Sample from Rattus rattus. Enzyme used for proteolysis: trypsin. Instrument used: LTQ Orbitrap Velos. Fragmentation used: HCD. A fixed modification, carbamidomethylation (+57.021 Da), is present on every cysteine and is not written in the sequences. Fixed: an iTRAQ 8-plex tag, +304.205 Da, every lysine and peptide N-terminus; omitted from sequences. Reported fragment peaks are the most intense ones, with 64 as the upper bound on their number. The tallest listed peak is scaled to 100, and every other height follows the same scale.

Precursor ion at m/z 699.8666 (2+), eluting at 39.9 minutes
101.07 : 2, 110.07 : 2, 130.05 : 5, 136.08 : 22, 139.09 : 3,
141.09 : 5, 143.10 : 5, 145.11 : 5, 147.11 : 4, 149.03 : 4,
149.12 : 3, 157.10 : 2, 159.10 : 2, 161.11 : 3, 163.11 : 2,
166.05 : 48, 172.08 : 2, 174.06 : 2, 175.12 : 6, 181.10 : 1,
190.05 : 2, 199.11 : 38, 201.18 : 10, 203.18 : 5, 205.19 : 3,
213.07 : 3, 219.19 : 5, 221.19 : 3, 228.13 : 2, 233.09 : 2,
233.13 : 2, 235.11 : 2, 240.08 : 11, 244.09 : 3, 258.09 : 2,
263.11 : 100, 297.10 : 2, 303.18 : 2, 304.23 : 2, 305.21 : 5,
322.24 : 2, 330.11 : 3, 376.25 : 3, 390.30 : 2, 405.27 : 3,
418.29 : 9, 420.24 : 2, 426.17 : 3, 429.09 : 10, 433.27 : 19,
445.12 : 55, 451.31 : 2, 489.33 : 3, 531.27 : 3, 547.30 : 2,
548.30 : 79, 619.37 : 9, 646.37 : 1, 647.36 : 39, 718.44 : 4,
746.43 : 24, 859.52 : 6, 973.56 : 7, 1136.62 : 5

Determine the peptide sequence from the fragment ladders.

Given a precursor m/z of 699.8666 and a charge of 2+, the neutral mass equals 1397.719 Da.

The y ladder begins at 19.018 (water plus a proton) and is read from the C-terminus:
y1 166.05: +147.03 = M(+15.99)
y2 263.11: +97.06 = P
y3 426.17: +163.06 = Y
From the final y ion to the full peptide (MH+): 972.56 = a gap, left open

The b series goes from the N-terminus, and its starting value is a proton (1.007):
b1 433.27: +432.26 = Q with the terminal +304.21
b2 548.30: +115.03 = D
b3 647.36: +99.06 = V
b4 746.43: +99.07 = V
b5 859.52: +113.09 = L/I
b6 973.56: +114.04 = N
b7 1136.62: +163.06 = Y
Taking water and the last b ion from MH+ leaves 244.10 = a gap that could be M(+15.99) + P

With a calculated mass of 1397.717 Da, QDVVLNYPM(+15.99) is the matched peptide. The ladders do not distinguish L from I.

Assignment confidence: almost certain
Ion assignments: 101.07 = immonium Q, 136.08 = immonium Y, 166.05 = y1+, 199.11 = y2-CH4SO+, 228.13 = int LN, 263.11 = y2+, 305.21 = intact tag, 405.27 = a1+, 426.17 = y3+, 433.27 = b1+, 531.27 = b2-NH3+, 548.30 = b2+, 619.37 = a3+, 647.36 = b3+, 718.44 = a4+, 746.43 = b4+, 859.52 = b5+, 973.56 = b6+, 1136.62 = b7+